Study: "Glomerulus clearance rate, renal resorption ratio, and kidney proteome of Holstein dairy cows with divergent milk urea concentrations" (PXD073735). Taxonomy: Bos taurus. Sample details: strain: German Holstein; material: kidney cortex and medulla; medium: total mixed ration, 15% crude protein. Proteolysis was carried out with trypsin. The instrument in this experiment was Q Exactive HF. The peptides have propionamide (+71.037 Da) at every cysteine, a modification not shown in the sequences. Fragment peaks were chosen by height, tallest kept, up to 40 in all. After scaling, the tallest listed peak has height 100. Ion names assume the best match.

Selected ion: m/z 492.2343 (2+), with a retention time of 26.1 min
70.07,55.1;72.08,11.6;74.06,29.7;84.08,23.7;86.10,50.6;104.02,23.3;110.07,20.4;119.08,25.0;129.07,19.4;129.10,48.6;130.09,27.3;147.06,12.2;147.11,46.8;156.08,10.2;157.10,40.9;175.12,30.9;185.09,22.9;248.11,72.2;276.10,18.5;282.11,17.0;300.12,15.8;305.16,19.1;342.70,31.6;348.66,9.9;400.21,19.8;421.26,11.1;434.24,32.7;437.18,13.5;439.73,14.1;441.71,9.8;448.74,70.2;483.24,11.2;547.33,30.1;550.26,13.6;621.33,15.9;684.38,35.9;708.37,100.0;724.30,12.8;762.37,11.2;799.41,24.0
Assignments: [(175.12, "y1 +R"), (421.26, "y3 +FV"), (621.33, "y5 +EA"), (708.37, "y6 +S"), (441.71, "y7(2+) +C"), (276.10, "b2 +TC"), (74.06, "a1"), (248.11, "a2"), (72.08, "imm. V")]
Match: TCSEAFVR
Reliability: 99%
Modified residues: only the fixed ones | Chemical formula: C41H66N12O14S | Calculated mass: 982.4542 Da | Intensity explained: 27% | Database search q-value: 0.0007 | Taxon: Bos taurus | Order taken from the database: E4-A5, F6-V7